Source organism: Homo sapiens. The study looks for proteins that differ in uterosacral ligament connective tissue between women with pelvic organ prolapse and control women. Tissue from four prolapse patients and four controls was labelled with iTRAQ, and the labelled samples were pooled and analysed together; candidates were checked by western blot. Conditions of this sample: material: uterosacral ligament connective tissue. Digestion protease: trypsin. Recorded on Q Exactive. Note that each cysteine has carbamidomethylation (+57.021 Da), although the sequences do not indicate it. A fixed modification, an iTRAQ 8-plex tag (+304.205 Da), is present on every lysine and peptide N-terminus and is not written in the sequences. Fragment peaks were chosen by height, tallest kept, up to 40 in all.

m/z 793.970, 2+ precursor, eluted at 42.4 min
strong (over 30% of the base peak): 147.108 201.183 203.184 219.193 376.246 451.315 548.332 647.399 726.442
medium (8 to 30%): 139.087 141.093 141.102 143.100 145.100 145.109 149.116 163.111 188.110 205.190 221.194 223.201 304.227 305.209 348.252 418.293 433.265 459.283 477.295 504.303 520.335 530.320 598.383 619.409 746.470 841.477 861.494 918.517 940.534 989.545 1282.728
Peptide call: ATAVVDGAFK - 0.99
Molecular formula: C58[13C]14H119N17[15N]2O20
Monoisotopic mass: 1585.9289 Da
Precursor neutral mass: 1585.925 Da
Labelled peaks: 451.315 y1; 598.383 y2; 726.442 y4; 940.534 y6; 376.246 b1; 477.295 b2; 548.332 b3; 647.399 b4; 746.470 b5; 861.494 b6; 918.517 b7; 989.545 b8; 459.283 b2-H2O; 530.320 b3-H2O; 348.252 a1; 520.335 a3; 619.409 a4; 305.209 cleaved tag